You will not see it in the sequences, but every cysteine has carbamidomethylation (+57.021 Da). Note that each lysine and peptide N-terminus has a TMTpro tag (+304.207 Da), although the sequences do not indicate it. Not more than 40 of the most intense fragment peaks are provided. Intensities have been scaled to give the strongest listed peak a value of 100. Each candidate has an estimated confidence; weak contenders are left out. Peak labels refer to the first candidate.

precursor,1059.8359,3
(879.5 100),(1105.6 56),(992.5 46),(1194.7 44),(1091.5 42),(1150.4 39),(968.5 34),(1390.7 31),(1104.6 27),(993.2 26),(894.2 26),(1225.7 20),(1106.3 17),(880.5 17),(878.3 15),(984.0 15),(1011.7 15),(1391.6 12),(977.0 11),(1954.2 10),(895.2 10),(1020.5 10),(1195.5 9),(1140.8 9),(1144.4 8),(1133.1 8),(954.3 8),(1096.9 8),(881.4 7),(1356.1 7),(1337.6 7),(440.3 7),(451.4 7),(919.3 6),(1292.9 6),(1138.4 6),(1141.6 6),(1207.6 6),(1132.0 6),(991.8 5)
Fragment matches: y1 +K (451.4) | y5 (879.5) | y5++ (440.3) | y8 +SCV (1225.7) | y13++ (894.2) | y15++ +PV (992.5) | y17++ +PE (1105.6) | b6 (968.5) | b8 +PE (1194.7) | b10 +PV (1390.7) | b15++ (977.0) | b16++ +S (1020.5) | b18++ +CV (1150.4) | y8-H2O (1207.6) | b16-H2O++ (1011.7) | b17-H2O++ (1091.5) | y15-NH3++ or y15-H2O++ (984.0) | y5 13C (880.5) | b8 13C (1195.5) | b10 13C (1391.6)
Ranked matches:
1) FTDEGNPEPVNNNGYSCVPSDEK (confidence 90%)
Elemental formula: C123[13C]14H207N31[15N]4O49S | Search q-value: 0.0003 | Organism: Mus musculus | Neutral mass: 3176.486 Da

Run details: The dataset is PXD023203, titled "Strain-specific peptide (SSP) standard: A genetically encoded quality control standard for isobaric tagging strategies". Sample: Mus musculus. Recorded for this sample: material: liver; mixed channels: liver from 8 mouse strains (129S1/SvImJ, A/J, C57BL/6J, CAST/EiJ, NOD/ShiLtJ, NZO/HlLtJ, PWK/PhJ, WSB/EiJ). Protein digestion was performed with trypsin. Measured on Orbitrap Eclipse (CID). Expect fragment mass errors of up to 0.5 m/z.